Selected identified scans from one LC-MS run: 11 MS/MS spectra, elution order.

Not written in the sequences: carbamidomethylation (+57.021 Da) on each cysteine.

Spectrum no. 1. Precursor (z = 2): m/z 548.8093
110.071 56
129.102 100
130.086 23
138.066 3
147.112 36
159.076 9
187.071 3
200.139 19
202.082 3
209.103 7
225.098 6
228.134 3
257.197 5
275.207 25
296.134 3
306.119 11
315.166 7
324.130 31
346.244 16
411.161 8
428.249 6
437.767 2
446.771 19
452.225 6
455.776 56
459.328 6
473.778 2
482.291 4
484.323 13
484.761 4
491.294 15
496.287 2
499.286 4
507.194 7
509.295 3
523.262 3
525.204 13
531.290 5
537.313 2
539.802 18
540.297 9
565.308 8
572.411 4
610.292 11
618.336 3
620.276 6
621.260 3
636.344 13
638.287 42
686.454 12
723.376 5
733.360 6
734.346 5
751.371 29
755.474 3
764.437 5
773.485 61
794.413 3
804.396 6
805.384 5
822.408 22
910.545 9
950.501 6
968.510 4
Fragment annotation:
y1-H2O	129.10
y7	773.49
y8²⁺	455.78
imm(H)	110.07
b6	638.29
y1	147.11
b3	324.13
b7	751.37
y2	275.21
y1-NH3	130.09
b8	822.41
y8-H2O²⁺	446.77
int. AK	200.14
prec-H2O²⁺	539.80
y3	346.24
y9²⁺	491.29
b5	525.20
y6	686.45
b3-H2O	306.12
a6	610.29
y8	910.55
prec-NH3²⁺	540.30
a2	159.08
b4	411.16
int. SNL	315.17
int. AH	209.10
b5-H2O	507.19
y4	459.33
b8-H2O	804.40
b6-H2O	620.28
b7-H2O	733.36
int. HSNL	452.23
int. HS	225.10
b9	950.50
int. SNLL	428.25
a7	723.38
y2-H2O	257.20
b8-NH3	805.38
b7-NH3	734.35
y9-H2O²⁺	482.29
y5	572.41
a3	296.13
b6-NH3	621.26
int. NL	228.13
y7-H2O	755.47
a8	794.41
b2	187.07
int. SN	202.08
Peptide: DAHSNLLAKK
Assignment confidence: 99%

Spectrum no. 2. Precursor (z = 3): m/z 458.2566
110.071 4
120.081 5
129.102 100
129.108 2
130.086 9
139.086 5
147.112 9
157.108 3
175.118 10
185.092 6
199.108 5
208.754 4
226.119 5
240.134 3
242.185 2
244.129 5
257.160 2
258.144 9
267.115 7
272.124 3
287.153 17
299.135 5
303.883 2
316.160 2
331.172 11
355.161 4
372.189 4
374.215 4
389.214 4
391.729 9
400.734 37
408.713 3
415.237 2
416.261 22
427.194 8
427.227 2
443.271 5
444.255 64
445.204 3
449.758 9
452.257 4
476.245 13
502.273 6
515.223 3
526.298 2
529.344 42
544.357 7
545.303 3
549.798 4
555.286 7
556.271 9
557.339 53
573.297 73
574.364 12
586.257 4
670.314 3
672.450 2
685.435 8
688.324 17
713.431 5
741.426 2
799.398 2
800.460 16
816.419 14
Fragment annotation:
y1-H2O	129.10
y5	573.30
b4	444.26
b5	557.34
a5	529.34
b7²⁺	400.73
a4	416.26
y6	688.32
y5²⁺	287.15
b7	800.46
y7	816.42
y4	476.25
b3	331.17
y2-NH3	258.14
y5-NH3	556.27
y1-NH3	130.09
y1	147.11
b7-H2O²⁺	391.73
b6	685.44
int. PSNQ	427.19
y5-H2O	555.29
int. PS	185.09
int. PSN	299.14
int. KD	244.13
y3	389.21
b10²⁺	549.80
y3-NH3	372.19
y7²⁺	408.71
y6-H2O	670.31
b4-NH3	427.23
y2-H2O	257.16
int. IK	242.19
y7-NH3	799.40
Peptide: RSSIIKDPSNQK
Assignment confidence: 99%

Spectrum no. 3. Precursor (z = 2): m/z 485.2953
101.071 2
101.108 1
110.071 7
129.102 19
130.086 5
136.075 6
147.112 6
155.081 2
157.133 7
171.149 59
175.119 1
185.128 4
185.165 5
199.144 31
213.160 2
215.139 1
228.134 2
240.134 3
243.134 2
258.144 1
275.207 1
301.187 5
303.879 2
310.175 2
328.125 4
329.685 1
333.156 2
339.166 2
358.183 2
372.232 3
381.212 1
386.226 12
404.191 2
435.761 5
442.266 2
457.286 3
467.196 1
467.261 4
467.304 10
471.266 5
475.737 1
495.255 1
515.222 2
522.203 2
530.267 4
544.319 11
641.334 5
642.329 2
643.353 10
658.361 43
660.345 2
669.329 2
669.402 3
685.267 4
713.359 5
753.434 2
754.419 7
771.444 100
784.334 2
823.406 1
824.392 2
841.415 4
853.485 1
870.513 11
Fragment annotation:
y7	771.44
a2	171.15
y6	658.36
b2	199.14
y1-H2O	129.10
y7²⁺	386.23
y5	544.32
y8	870.51
y7-NH3	754.42
y1	147.11
y1-NH3	130.09
y8²⁺	435.76
int. VL-CO	185.17
int. LNSR	471.27
y3	301.19
y6-NH3	641.33
b6	669.40
y4	457.29
int. LN	228.13
int. VL	213.16
int. PG	155.08
int. NSR	358.18
y7-H2O	753.43
y6²⁺	329.69
imm(K)	101.11
y8-NH3	853.49
Peptide: VVLNSRPGK
Assignment confidence: 99%

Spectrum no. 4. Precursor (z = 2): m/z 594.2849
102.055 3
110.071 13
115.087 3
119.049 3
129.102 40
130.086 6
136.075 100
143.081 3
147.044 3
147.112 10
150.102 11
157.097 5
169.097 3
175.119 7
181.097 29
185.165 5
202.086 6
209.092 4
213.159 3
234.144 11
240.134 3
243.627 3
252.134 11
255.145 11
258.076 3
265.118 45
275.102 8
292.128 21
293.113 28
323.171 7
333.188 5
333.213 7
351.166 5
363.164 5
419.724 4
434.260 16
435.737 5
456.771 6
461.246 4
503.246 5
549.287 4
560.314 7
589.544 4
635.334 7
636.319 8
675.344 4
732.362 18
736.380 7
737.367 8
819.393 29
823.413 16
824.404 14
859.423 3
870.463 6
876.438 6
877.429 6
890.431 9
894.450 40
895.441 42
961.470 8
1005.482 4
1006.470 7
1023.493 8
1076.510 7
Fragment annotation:
y8	819.39
y7	732.36
y9	890.43
y10	961.47
y5	560.31
y1	175.12
y3	333.19
b4-H2O	351.17
y6	675.34
y4	461.25
b2-H2O	209.09
a1	102.06
Peptide: EPAASGDVQGTR
Assignment confidence: 90%
Another precursor seems to contribute: YQASTSNTVSK [z=2] - y1 147.11, y2 234.14, b2 292.13, y3 333.21, b3 363.16, y4 434.26, y6 635.33, y7 736.38, y8 823.41, y9 894.45

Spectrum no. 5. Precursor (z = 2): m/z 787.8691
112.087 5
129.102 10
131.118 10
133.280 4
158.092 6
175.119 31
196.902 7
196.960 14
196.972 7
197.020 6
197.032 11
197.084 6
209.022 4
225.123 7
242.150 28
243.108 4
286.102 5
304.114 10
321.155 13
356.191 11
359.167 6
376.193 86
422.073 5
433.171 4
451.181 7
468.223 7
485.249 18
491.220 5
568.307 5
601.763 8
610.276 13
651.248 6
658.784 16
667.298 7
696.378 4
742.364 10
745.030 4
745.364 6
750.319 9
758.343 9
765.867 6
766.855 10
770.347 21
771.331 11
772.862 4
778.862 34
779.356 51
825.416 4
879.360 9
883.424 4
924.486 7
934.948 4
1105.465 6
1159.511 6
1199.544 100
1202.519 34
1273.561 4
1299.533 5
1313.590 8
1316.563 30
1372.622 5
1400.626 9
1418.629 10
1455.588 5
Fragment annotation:
b10	1199.54
y3	376.19
prec-NH3²⁺	779.36
prec-H2O²⁺	778.86
y10-NH3	1202.52
y1	175.12
y11-NH3	1316.56
b2	242.15
y11-NH3²⁺	658.78
y10²⁺	610.28
b3	356.19
y6	750.32
b12	1400.63
y7	879.36
b11	1313.59
y10-NH3²⁺	601.76
y11²⁺	667.30
b8	924.49
b2-NH3	225.12
y1-NH3	158.09
y9-NH3	1105.47
y5	651.25
y3-NH3	359.17
imm(R-NH3)	112.09
y4	491.22
a12	1372.62
b7	825.42
b6	696.38
int. QN	243.11
Peptide: LQNPSREVCDNSR
Assignment confidence: 99%

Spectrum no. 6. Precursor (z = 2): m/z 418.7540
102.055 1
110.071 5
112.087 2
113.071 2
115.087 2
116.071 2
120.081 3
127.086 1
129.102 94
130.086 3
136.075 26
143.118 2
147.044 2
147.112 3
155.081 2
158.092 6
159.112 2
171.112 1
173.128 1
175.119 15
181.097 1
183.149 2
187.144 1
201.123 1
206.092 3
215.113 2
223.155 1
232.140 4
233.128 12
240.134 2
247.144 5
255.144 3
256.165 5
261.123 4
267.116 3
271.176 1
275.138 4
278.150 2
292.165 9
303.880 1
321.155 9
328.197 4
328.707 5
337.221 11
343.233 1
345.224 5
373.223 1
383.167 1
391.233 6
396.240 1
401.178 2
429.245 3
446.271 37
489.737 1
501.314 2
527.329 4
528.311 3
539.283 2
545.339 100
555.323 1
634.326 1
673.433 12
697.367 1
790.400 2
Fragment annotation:
y5	545.34
y4	446.27
imm(Y)	136.08
y1	175.12
y6	673.43
y6²⁺	337.22
b2	292.17
y1-NH3	158.09
b3	391.23
y6-NH3²⁺	328.71
y3	345.22
b2-NH3	275.14
y3-NH3	328.20
y5-H2O	527.33
y4-NH3	429.25
y5-NH3	528.31
imm(R-NH3)	112.09
int. GL-CO	143.12
int. VT-CO	173.13
int. VT	201.12
int. GL	171.11
y2-NH3	271.18
b3-H2O	373.22
Peptide: YKVTGLR
Assignment confidence: 98%

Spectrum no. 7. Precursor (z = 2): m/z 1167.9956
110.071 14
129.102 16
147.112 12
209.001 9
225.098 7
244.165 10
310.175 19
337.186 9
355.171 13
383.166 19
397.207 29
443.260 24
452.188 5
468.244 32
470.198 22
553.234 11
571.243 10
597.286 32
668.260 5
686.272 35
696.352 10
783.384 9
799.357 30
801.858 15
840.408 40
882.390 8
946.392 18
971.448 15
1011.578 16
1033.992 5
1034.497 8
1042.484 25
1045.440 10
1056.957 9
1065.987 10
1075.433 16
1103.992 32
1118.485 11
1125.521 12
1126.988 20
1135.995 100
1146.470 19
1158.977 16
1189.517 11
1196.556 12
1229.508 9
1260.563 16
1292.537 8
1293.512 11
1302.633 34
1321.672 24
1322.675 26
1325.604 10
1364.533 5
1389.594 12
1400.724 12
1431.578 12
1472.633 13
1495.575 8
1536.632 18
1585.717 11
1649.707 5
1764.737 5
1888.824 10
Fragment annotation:
prec-CH4SO²⁺	1136.00
y8	840.41
b7	686.27
y4	468.24
y5	597.29
b8	799.36
y3	397.21
y10	1042.48
b5	470.20
y2	310.18
b11	1146.47
b4	383.17
y14	1536.63
b9	946.39
b10	1075.43
y12	1260.56
y1-H2O	129.10
y9	971.45
imm(H)	110.07
a4	355.17
y14-CH4SO	1472.63
y12-CH4SO	1196.56
y13	1389.59
y1	147.11
b14-CH4SO	1431.58
y11-CH4SO	1125.52
y15-CH4SO	1585.72
b12	1293.51
b6-H2O	553.23
y11	1189.52
y13-CH4SO	1325.60
y19²⁺	1045.44
y18-CH4SO	1888.82
b6	571.24
y6	696.35
b12-CH4SO	1229.51
y7	783.38
b9-CH4SO	882.39
b14	1495.58
int. SH	225.10
b7-H2O	668.26
b5-H2O	452.19
y15	1649.71
b13	1364.53
y16	1764.74
Peptide: ASSHSTDLM[Oxidation]EAM[Oxidation]AMGSVEASYK
Assignment confidence: 99%

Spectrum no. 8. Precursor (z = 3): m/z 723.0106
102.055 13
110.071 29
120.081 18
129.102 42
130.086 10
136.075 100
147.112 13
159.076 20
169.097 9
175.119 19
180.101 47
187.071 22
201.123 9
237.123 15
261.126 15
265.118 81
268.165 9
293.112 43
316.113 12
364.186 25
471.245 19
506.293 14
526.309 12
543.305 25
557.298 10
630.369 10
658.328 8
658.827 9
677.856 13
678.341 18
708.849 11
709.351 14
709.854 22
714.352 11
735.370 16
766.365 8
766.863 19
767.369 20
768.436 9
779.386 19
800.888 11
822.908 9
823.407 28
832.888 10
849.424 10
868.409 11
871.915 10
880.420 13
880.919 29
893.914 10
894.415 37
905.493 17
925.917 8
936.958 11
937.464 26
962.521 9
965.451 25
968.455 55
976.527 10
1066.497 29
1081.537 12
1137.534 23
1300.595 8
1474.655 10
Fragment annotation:
imm(Y)	136.08
y1-H2O	129.10
y9	894.42
y11	1066.50
y10	965.45
y12	1137.53
y8	779.39
y7	678.34
imm(F)	120.08
b2	261.13
y5	506.29
y1	147.11
y1-NH3	130.09
y15	1474.66
b3-CH4SO	268.17
y13	1300.60
Peptide: LM[Oxidation]ATLFSSYATADTGDSGKSK
Assignment confidence: 99%

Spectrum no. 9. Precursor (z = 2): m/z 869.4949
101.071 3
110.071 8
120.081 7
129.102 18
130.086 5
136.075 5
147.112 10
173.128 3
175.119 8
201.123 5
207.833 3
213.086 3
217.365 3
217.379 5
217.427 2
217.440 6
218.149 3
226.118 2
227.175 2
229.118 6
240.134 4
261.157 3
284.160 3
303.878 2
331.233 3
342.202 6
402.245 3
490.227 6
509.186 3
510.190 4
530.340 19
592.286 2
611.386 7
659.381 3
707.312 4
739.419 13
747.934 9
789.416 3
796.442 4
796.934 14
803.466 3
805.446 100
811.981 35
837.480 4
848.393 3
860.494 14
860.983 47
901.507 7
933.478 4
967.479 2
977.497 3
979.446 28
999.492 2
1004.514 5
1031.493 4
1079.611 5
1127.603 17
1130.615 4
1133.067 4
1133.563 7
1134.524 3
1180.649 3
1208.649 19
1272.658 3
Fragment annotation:
prec-NH3²⁺	860.98
y13²⁺	811.98
b10	1208.65
y4	530.34
y1-H2O	129.10
y9	1127.60
prec-H2O²⁺	860.49
b12²⁺	739.42
y1	147.11
b5	611.39
y7	901.51
b2	229.12
b3	342.20
a2	201.12
y1-NH3	130.09
b9	1079.61
b7	837.48
b13²⁺	796.44
y2	261.16
y5	659.38
y13-NH3²⁺	803.47
a10	1180.65
int. IL	227.18
Peptide: DILLRPELEELRNK
Assignment confidence: 99%

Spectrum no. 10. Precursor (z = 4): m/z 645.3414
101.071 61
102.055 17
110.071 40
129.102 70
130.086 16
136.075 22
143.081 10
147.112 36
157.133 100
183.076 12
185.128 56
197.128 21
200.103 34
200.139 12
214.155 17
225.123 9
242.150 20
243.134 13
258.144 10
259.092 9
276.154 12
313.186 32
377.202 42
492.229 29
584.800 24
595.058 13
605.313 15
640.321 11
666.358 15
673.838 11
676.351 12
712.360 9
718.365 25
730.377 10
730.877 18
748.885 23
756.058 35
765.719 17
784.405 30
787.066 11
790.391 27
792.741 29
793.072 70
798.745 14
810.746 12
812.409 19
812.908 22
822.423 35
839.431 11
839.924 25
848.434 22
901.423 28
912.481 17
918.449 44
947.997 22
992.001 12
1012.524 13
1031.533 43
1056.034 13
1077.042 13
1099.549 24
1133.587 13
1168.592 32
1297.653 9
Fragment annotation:
a2	157.13
y1-H2O	129.10
imm(Q)	101.07
b2	185.13
y8	918.45
y9	1031.53
y3	377.20
imm(H)	110.07
y1	147.11
y22³⁺	822.42
y20³⁺	756.06
int. AQ	200.10
y10	1168.59
b3	313.19
y14²⁺	784.41
y4	492.23
y8-NH3	901.42
y7	790.39
y15-NH3²⁺	839.92
y19³⁺	718.37
y10²⁺	584.80
y13²⁺	748.89
y17²⁺	948.00
y15²⁺	848.43
int. QL	242.15
int. QL-CO	214.16
y16²⁺	912.48
imm(E)	102.06
y1-NH3	130.09
y5	605.31
y21³⁺	798.75
int. LE	243.13
y18²⁺	1012.52
y19²⁺	1077.04
y20²⁺	1133.59
int. AK	200.14
y2	276.15
y6	676.35
y15-H2O²⁺	839.43
y11-NH3²⁺	640.32
y2-H2O	258.14
int. LE-H2O	225.12
int. EE	259.09
Peptide: LAQLEEAKQASIQHIQNAIDTEK
Assignment confidence: 99%

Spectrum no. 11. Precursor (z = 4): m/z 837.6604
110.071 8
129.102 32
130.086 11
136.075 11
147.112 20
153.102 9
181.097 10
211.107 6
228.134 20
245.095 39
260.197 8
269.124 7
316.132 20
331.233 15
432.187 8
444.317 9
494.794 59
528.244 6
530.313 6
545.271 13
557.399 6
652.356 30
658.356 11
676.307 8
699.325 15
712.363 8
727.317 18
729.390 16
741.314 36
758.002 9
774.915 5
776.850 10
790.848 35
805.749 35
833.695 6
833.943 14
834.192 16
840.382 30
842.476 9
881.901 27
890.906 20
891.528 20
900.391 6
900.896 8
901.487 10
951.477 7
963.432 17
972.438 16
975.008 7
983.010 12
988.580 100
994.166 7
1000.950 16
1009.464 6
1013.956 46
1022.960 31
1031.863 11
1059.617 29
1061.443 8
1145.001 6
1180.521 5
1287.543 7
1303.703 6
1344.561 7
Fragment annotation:
y9	988.58
y9²⁺	494.79
b17-H2O²⁺	1013.96
int. PM[Oxidation]	245.10
b12²⁺	741.31
b13²⁺	790.85
y1-H2O	129.10
b17²⁺	1022.96
y12²⁺	652.36
b14²⁺	840.38
y10	1059.62
b15-H2O²⁺	881.90
b15²⁺	890.91
y1	147.11
int. PM[Oxidation]A	316.13
b2	228.13
y8	891.53
b16-H2O²⁺	963.43
b16²⁺	972.44
y3	331.23
int. PGNYL	545.27
imm(Y)	136.08
y1-NH3	130.09
int. PGNYLI	658.36
y4	444.32
y2	260.20
imm(H)	110.07
int. PGNY	432.19
b8	1061.44
b11	1344.56
int. PGN	269.12
b10	1287.54
y10²⁺	530.31
y12	1303.70
b19²⁺	1145.00
y5	557.40
b2-NH3	211.11
b20²⁺	1180.52
Peptide: VQLDCRECPEGHVVTYTPM[Oxidation]APGNYLIAIK
Assignment confidence: 99%

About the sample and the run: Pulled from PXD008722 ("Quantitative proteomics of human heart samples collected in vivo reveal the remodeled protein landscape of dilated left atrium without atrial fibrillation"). Sample origin: Homo sapiens. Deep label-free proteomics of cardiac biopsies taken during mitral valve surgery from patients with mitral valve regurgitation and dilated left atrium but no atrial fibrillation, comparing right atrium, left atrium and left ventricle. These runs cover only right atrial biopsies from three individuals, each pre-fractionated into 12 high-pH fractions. The sample: material: right atrium biopsy; clinical group: mitral valve regurgitation; fraction: 3. The proteins had been digested by trypsin. Fragment spectra were generated by HCD and measured on Q Exactive.